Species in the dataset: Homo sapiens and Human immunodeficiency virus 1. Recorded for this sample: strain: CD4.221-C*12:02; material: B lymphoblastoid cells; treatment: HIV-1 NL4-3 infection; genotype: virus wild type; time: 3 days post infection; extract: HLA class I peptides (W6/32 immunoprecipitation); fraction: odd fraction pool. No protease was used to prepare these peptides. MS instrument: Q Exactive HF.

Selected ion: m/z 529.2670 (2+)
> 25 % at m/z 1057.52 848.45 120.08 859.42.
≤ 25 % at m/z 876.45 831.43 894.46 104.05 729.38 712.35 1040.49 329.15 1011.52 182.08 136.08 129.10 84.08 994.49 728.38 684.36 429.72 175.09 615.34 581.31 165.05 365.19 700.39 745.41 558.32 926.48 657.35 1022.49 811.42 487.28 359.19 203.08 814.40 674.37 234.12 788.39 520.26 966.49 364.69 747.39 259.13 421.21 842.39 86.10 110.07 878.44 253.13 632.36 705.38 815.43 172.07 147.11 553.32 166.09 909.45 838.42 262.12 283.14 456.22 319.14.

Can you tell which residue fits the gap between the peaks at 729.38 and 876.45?
Peak-to-peak difference 147.07; matches phenylalanine (F), residue mass 147.07.

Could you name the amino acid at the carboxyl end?
Y, tyrosine.

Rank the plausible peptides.
1) MARKAGNFY	99%

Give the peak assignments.
84.08 is Imm-K-NH3; 104.05 is Imm-M; 120.08 is Imm-F; 136.08 is Imm-Y; 175.09 is a2; 182.08 is y1; 203.08 is b2; 319.14 is internal GNF; 329.15 is y2; 359.19 is b3; 365.19 is b7(2+); 429.72 is b8-H2O(2+); 487.28 is b4; 520.26 is p-H2O(2+); 558.32 is b5; 615.34 is b6; 712.35 is b7-NH3; 729.38 is b7; 838.42 is y7-NH3; 848.45 is a8; 859.42 is b8-NH3; 876.45 is b8; 909.45 is y8-NH3; 926.48 is y8; 1057.52 is p

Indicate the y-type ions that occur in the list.
y1, y2 and y8.

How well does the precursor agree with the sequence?
The computed m/z is 529.2660; the error is therefore +1.9 ppm.